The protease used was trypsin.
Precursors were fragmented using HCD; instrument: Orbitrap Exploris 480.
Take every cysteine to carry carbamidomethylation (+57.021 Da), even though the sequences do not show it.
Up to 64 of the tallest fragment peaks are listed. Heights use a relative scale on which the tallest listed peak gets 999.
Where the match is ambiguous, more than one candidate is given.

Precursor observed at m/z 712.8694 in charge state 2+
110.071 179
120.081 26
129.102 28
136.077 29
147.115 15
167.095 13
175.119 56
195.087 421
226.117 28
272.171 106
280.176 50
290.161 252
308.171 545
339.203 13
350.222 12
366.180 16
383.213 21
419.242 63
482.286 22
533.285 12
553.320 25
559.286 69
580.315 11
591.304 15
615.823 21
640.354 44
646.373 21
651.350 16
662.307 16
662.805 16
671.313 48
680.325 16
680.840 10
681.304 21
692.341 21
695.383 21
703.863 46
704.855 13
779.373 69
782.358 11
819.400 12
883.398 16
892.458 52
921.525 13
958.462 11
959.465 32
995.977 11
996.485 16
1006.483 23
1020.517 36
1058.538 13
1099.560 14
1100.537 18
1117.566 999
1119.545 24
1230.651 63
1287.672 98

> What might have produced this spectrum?
HGIPQLSTGDMLR (high, 99%)

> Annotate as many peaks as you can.
imm H 110.071 | a2 167.095 | y1 175.119 | b2 195.087 | int. PQ 226.117 | a3 280.176 | b3-H2O 290.161 | b3 308.171 | int. IPQ 339.203 | y3 419.242 | b5 533.285 | y10++ 559.286 | y11++ 615.823 | b6 646.373 | y6 692.341 | precursor-H2O++ 703.863 | y7 779.373 | y8 892.458 | b10 1006.483 | y9 1020.517 | y10-H2O 1099.560 | y10-NH3 1100.537 | y10 1117.566 | y11 1230.651 | y12 1287.672